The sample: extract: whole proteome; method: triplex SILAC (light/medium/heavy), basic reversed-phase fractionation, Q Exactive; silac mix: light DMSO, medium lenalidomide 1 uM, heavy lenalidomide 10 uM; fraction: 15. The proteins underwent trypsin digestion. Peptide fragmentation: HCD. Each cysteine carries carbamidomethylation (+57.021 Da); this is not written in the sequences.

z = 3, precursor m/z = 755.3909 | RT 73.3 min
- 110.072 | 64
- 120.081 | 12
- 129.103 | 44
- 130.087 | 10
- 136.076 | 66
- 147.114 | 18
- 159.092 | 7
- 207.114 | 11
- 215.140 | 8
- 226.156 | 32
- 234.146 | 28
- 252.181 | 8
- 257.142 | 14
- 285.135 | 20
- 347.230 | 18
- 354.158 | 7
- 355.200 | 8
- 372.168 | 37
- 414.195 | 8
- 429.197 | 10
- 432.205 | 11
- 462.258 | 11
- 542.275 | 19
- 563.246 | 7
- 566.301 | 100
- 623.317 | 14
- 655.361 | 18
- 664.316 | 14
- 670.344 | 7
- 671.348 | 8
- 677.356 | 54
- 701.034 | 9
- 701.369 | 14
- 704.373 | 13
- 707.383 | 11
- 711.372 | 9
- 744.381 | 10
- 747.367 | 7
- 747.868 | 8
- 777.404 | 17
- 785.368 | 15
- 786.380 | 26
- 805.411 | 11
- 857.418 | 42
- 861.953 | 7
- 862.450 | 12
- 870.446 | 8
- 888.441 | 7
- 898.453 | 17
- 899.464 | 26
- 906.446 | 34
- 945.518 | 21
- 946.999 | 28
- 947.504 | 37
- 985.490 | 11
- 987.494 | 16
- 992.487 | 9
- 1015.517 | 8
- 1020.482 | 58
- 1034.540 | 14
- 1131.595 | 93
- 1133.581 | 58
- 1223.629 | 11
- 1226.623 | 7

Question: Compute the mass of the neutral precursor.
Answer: In daltons, 2263.151, from (m/z − 1.00728) × 3.

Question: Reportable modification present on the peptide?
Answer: No modification to report.

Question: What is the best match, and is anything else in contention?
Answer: {"YAHGLISDYIPKELSDDLSK": 0.99}

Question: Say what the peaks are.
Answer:
  110.07 imm. H
  129.10 y1-H2O+
  130.09 y1-NH3+
  136.08 imm. Y
  147.11 y1+
  207.11 a2+
  226.16 internal PK
  234.15 y2+
  347.23 y3+
  354.16 b3-H2O+
  355.20 internal PKE
  372.17 b3+
  462.26 y4+
  542.28 b5+
  566.30 y10++
  655.36 b6+
  664.32 y6+
  670.34 internal PKELSD
  671.35 b12-NH3++
  677.36 y18+++
  701.03 y19+++
  701.37 y19+++ isotope
  704.37 y12++
  744.38 b13++
  777.40 y7+
  805.41 y14++
  857.42 b8+
  861.95 y15++
  862.45 y15++ isotope
  888.44 y8-H2O+
  906.45 y8+
  947.00 y17++
  947.50 y17++ isotope
  992.49 a9+
  1020.48 b9+
  1034.54 y9+
  1131.60 y10+